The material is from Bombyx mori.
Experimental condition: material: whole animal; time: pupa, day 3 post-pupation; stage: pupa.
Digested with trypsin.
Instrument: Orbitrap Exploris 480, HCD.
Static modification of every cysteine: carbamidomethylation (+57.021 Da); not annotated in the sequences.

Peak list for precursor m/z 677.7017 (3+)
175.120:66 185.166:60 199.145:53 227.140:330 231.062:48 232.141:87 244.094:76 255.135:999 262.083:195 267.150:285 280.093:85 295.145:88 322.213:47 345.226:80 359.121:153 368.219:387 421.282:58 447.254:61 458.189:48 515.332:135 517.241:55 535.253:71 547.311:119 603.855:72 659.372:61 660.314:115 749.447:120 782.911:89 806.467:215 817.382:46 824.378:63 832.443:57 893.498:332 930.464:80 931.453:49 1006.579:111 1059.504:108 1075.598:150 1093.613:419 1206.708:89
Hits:
  (+26)-IDLVDDQISLSGPHGIIGR (probable, 90%)
Calculated monoisotopic mass: 2030.0797 Da | Observed mass: 2030.083 Da
Annotation: 175.120 -> y1, 227.140 -> a2, 231.062 -> internal DD, 232.141 -> y2, 244.094 -> internal DQ, 255.135 -> b2, 345.226 -> y3, 359.121 -> internal DDQ, 368.219 -> b3, 447.254 -> y9++, 458.189 -> internal VDDQ, 515.332 -> y5, 547.311 -> y11++, 603.855 -> y12++, 659.372 -> y13-NH3++, 749.447 -> y7, 782.911 -> y15++, 806.467 -> y8, 832.443 -> y16++, 893.498 -> y9, 1006.579 -> y10, 1075.598 -> y11-H2O, 1093.613 -> y11, 1206.708 -> y12